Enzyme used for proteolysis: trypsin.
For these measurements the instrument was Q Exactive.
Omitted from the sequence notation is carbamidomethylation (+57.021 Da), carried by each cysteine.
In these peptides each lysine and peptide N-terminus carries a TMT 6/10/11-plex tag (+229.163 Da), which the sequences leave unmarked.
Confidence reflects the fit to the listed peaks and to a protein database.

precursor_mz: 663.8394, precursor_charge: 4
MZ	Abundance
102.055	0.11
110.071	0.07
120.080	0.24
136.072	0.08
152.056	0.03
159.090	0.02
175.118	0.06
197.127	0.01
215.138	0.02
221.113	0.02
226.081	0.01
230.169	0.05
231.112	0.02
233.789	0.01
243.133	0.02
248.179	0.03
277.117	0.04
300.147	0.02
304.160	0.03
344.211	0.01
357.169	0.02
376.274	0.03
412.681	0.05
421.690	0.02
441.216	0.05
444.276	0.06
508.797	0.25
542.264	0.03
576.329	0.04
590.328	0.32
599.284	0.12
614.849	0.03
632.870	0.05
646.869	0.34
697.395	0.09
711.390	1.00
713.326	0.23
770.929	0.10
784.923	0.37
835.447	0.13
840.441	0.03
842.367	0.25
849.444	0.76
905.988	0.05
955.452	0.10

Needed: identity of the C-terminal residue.
R (arginine).

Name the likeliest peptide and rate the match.
NWKEYLEFEIENGTHER
Confidence: 99%
Competing matches: none

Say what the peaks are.
711.390 = b7++; 849.444 = b9++; 784.923 = b8++; 646.869 = b6++; 590.328 = b5++; 842.367 = y7; 508.797 = b4++; 120.080 = imm. F; 713.326 = y6; 599.284 = y5; 102.055 = imm. E; 955.452 = y8; 110.071 = imm. H; 175.118 = y1; 444.276 = b3++; 905.988 = b10++; 230.169 = whole tag; 441.216 = y3; 412.681 = y7-H2O++; 277.117 = internal EF; 542.264 = y4; 304.160 = y2; 840.441 = b9-H2O++; 357.169 = y6++; 243.133 = internal LE; 221.113 = y3++; 300.147 = y5++; 421.690 = y7++; 215.138 = internal LE-CO; 159.090 = imm. W; 344.211 = b1